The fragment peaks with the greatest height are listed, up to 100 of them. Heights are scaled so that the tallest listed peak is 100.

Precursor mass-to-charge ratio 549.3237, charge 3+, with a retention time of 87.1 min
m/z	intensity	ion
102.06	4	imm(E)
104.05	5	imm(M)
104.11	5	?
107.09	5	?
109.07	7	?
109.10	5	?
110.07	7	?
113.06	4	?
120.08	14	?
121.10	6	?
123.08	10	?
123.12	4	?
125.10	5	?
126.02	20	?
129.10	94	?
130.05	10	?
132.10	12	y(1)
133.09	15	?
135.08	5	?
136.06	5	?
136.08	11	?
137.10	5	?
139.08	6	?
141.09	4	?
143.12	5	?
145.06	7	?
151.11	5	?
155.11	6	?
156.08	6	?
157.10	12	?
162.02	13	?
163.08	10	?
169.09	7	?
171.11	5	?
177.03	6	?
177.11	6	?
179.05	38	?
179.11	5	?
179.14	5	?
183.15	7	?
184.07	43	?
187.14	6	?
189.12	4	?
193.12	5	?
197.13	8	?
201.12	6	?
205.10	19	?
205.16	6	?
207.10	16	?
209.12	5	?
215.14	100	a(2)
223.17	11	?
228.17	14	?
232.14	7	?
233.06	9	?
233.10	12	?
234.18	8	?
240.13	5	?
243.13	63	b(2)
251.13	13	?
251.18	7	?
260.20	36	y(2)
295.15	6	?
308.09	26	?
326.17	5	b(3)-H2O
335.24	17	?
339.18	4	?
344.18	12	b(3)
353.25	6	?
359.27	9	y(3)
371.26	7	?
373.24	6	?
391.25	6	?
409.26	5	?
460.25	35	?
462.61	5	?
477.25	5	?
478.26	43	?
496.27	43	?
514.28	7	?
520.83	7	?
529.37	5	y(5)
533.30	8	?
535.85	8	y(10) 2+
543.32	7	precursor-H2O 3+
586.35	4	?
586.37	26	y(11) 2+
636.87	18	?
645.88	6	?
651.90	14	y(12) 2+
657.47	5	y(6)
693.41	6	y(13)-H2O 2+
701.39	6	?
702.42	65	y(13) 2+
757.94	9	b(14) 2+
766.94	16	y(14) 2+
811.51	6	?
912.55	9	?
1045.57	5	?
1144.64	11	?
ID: LETMTGEKVKAVVKL (confidence 99%)
Modified residues: none | Chemical formula: C73H132N18O22S | Bonds covered: 10 of 14 | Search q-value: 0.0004 | Taxon: Mus musculus | Measured neutral mass: 1644.949 Da

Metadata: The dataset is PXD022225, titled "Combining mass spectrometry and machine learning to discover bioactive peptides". This one is from Mus musculus. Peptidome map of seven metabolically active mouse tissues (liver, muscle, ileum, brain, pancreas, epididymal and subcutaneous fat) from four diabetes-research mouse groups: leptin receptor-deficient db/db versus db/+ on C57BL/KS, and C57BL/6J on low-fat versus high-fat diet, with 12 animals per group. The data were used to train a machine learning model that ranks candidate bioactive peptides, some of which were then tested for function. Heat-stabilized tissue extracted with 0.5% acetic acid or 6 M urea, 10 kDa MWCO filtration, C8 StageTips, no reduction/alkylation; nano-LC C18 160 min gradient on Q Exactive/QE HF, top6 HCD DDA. The analysis was done without digesting the sample with a protease. The method of fragmentation was HCD.